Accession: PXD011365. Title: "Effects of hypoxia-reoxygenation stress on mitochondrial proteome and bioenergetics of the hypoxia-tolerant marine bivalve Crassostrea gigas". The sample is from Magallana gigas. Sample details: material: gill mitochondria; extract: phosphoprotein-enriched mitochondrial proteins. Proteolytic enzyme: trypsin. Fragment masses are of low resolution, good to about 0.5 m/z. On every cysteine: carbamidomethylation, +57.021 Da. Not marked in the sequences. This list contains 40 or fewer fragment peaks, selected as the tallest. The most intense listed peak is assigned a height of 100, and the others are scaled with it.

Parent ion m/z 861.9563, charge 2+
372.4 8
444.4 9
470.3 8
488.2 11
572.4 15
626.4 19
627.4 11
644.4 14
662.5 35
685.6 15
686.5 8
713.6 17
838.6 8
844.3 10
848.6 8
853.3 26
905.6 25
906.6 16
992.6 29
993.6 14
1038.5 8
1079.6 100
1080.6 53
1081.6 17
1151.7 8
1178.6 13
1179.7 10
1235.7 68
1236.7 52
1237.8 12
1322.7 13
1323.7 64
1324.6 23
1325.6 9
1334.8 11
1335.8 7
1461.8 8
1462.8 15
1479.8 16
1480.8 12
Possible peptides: {"LGSMVGVSSGYIQSLPK": 0.99}
Molecular formula: C76H127N19O24S
Theoretical neutral mass: 1721.9022 Da
Precursor mass error: -2.4 ppm
Share of listed intensity explained: 74%
Bond coverage: 11 of 16
Neutral mass: 1721.898 Da
Residues whose order the peaks leave open: L1-M4, S14-L15, P16-K17
Fragment matches: 372.4 -> b(4)-NH3 | 444.4 -> y(4) | 470.3 -> b(5)-H2O | 488.2 -> b(5) | 572.4 -> y(5) | 626.4 -> b(7)-H2O | 644.4 -> b(7) | 685.6 -> y(6) | 686.5 -> y(6) 13C | 848.6 -> y(7) | 853.3 -> prec-H2O²⁺ | 905.6 -> y(8) | 906.6 -> y(8) 13C | 992.6 -> y(9) | 993.6 -> y(9) 13C | 1038.5 -> b(11) | 1079.6 -> y(10) | 1080.6 -> y(10) 13C | 1151.7 -> b(12) | 1178.6 -> y(11) | 1179.7 -> y(11) 13C | 1235.7 -> y(12) | 1236.7 -> y(12) 13C | 1334.8 -> y(13) | 1335.8 -> y(13) 13C | 1461.8 -> b(15)-H2O | 1462.8 -> b(15)-NH3 | 1479.8 -> b(15) | 1480.8 -> b(15) 13C